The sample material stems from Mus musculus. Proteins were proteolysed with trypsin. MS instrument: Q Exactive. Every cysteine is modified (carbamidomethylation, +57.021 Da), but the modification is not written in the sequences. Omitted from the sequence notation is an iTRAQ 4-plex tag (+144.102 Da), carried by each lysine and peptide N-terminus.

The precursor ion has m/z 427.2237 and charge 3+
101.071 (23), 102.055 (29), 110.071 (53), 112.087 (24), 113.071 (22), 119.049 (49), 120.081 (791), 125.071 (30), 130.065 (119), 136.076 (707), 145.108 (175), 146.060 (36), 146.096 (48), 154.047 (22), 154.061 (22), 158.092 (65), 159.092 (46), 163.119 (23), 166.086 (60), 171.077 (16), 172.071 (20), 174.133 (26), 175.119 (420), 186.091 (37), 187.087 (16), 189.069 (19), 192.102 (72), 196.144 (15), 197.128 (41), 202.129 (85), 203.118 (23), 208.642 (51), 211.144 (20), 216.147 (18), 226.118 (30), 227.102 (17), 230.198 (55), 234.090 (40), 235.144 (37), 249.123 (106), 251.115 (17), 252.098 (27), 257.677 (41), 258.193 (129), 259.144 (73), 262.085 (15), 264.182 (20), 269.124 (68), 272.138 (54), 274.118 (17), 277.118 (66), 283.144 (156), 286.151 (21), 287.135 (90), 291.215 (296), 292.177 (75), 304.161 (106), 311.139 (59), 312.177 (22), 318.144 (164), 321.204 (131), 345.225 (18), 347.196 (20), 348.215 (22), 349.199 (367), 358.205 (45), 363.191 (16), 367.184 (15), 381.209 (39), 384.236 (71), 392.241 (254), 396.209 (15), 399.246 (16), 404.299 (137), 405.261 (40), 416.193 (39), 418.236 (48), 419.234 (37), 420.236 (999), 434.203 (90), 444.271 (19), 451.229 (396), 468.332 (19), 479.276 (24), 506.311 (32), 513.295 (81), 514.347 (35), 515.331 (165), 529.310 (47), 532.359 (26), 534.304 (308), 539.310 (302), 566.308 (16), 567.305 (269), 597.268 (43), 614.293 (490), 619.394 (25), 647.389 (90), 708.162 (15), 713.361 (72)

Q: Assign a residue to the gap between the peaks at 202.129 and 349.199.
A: The step is 147.070; phenylalanine (F) has residue mass 147.068 and matches it.

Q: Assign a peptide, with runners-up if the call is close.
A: GFAFVYFER - almost certain

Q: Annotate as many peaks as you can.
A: [(175.119, "y1"), (304.161, "y2"), (451.229, "y3"), (226.118, "y3++"), (614.293, "y4"), (713.361, "y5"), (202.129, "b1"), (349.199, "b2"), (420.236, "b3"), (567.305, "b4"), (158.092, "y1-NH3"), (286.151, "y2-H2O"), (287.135, "y2-NH3"), (434.203, "y3-NH3"), (597.268, "y4-NH3"), (174.133, "a1"), (321.204, "a2"), (392.241, "a3"), (539.310, "a4"), (249.123, "int FE-CO"), (277.118, "int FE"), (283.144, "int YF-CO"), (311.139, "int YF"), (102.055, "immonium E"), (112.087, "immonium R-NH3"), (120.081, "immonium F"), (136.076, "immonium Y"), (145.108, "cleaved tag")]

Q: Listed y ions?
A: y1, y2, y3, y4 and y5.

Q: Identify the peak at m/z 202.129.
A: You are looking at b1 at m/z 202.129, which corresponds to the first residue (G), charge 1+.

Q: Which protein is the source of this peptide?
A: Transformer-2 protein homolog alpha (Tra2a, Q6PFR5), residues 159 to 167.

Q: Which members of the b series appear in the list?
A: b1, b2, b3 and b4.